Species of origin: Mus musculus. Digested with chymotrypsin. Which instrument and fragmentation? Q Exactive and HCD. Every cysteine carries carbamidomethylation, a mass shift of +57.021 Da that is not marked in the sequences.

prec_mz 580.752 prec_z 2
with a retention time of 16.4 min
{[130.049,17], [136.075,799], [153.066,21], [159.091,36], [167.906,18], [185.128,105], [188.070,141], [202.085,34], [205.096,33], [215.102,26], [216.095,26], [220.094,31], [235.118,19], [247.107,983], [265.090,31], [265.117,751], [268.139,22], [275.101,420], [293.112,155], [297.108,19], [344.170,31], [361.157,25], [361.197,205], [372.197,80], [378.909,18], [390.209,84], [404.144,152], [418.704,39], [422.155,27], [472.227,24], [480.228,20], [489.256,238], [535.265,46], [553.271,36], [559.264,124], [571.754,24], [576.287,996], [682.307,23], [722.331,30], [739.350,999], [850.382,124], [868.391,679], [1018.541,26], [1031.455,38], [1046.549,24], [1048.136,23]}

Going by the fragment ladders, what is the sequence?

For the precursor at m/z 580.752 in charge state 2+, the neutral mass is 1159.489 Da.

y ions read from the C-terminal end; the starting point is water plus a proton (19.018):
y1 205.096: +186.078 = W
y2 361.197: +156.101 = R
y3 489.256: +128.059 = Q
y4 576.287: +87.031 = S
y5 739.350: +163.063 = Y
y6 868.391: +129.041 = E
y7 1031.455: +163.064 = Y
Gap from the last y ion to MH+: 129.04 = E

b ions in order from the N-terminus, measured from a proton (1.007):
b2 293.112: +292.105 = a gap that could be E + Y
b3 422.155: +129.043 = E

We match the spectrum to EYEYSQRW, calculated mass 1159.493 Da.

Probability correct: 0.99
Peak annotations:
mz,ion
739.350,y5
576.287,y4
136.075,imm(Y)
265.117,a2
868.391,y6
275.101,b2-18
489.256,y3
361.197,y2
293.112,b2
404.144,b3-18
850.382,y6-18
559.264,y4-17
372.197,int(SQR)
1031.455,y7
159.091,imm(W)
205.096,y1
344.170,y2-17
422.155,b3
216.095,int(SQ)
472.227,y3-17